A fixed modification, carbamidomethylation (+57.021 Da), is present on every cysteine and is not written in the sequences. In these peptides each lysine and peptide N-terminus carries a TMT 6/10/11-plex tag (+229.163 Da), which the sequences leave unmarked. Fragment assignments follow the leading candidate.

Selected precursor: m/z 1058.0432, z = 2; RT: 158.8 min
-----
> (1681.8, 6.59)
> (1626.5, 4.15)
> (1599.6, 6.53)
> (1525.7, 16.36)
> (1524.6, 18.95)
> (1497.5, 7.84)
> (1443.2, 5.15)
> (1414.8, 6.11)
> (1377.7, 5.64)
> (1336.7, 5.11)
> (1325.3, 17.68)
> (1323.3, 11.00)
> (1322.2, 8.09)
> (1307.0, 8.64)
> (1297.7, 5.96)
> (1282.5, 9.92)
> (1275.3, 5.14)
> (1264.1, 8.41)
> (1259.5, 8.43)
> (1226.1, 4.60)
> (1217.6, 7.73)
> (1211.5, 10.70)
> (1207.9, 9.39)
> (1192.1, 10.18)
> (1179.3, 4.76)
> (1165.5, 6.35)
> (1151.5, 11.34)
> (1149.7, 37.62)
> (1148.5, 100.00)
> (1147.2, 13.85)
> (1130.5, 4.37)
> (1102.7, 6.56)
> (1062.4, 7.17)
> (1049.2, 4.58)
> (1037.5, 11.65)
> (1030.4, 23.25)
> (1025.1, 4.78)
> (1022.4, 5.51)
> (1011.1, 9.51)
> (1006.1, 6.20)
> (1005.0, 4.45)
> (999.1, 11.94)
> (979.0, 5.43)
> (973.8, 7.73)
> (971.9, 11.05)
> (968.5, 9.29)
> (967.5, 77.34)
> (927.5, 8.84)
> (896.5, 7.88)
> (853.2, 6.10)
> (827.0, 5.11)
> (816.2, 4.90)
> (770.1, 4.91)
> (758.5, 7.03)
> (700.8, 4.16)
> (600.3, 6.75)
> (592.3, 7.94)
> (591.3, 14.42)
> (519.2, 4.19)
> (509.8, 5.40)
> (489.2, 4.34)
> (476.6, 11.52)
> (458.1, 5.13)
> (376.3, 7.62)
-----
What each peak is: 376.3 y1, 489.2 y2, 1148.5 y8, 1377.7 y10, 1524.6 y11, 476.6 b2, 591.3 b3, 967.5 b6, 1497.5 b11, 600.3 y3-H2O, 1130.5 y8-H2O, 458.1 b2-H2O, 1297.7 a9, 1049.2 precursor-H2O^2+, 968.5 b6 M+1, 1149.7 y8 M+1, 1525.7 y11 M+1
Peptide candidates:
  FVDFNDPNFGDELK - 99%
Chemical formula: C92[13C]8H145N19[15N]2O29 | Theoretical neutral mass: 2114.0726 Da | Error: -0.4 ppm | Explained intensity: 48% | Bond coverage: 7 of 13 | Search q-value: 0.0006 | Protein match: Transformation/transcription domain-associated protein (TRRAP, Q9Y4A5) | Protein positions: 1756-1769 | Organism: Homo sapiens | Neutral mass: 2114.072 Da

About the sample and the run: The sample under study is from Homo sapiens. Enzymatic digestion was performed using trypsin. Spectra were recorded on Orbitrap Fusion using CID fragmentation. Expect fragment mass errors of up to 0.5 m/z.